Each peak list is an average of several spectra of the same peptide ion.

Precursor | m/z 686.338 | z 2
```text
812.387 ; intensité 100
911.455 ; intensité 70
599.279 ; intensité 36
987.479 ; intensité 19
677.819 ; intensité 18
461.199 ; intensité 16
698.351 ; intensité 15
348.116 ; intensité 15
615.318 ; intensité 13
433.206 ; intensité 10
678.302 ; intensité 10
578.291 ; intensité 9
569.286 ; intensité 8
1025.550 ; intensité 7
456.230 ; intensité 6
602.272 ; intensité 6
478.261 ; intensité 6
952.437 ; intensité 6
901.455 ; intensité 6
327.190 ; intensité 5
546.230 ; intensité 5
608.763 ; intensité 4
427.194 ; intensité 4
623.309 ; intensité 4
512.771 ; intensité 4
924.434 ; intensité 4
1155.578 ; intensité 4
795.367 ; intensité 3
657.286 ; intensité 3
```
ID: SEMLVNVTADHR - 99%
Modified residues: none | Elemental formula: C56H94N18O20S | Calculated mass: 1370.6612 Da | Share of listed intensity explained: 77% | Bond coverage: 7 of 11 | Order not fixed by the main ion series: S1-E2, T8-A9, D10-R12
Fragment annotation:
mz,ion
427.194,y3
599.279,y5
698.351,y6
812.387,y7
911.455,y8
456.230,y8^2+
512.771,y9^2+
1155.578,y10
578.291,y10^2+
348.116,b3
461.199,b4
795.367,y7-NH3
569.286,y10-H2O^2+
657.286,b6-NH3
433.206,a4
677.819,p-NH3^2+

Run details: The sample was prepared from Zea mays. The fragmentation method was CID.